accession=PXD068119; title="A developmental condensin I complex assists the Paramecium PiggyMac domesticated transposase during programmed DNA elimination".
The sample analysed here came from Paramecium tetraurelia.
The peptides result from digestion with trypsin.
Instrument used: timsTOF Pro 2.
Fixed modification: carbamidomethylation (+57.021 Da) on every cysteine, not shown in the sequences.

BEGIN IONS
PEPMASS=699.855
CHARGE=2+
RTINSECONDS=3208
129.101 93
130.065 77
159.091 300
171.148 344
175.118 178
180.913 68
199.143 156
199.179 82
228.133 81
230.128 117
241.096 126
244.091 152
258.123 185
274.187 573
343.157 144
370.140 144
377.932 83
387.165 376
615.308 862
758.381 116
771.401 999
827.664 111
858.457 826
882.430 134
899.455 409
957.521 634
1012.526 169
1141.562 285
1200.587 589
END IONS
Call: WAELQGVPEDVR, probability 0.99
Modifications: none
Formula: C62H95N17O20
Theoretical neutral mass: 1397.6939 Da
Intensity explained: 51%
Backbone bonds with an ion: 7 of 11
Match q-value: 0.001
Measured neutral mass: 1397.695 Da
Order not shown by the fragments: W1-A2, G6-V7, P8-D10
Identified fragments: y1 (175.118), y2 (274.187), y5 (615.308), y7 (771.401), y8 (899.455), y9 (1012.526), b2 (258.123), b3 (387.165), y8-NH3 (882.430), a2 (230.128), Imm-W (159.091)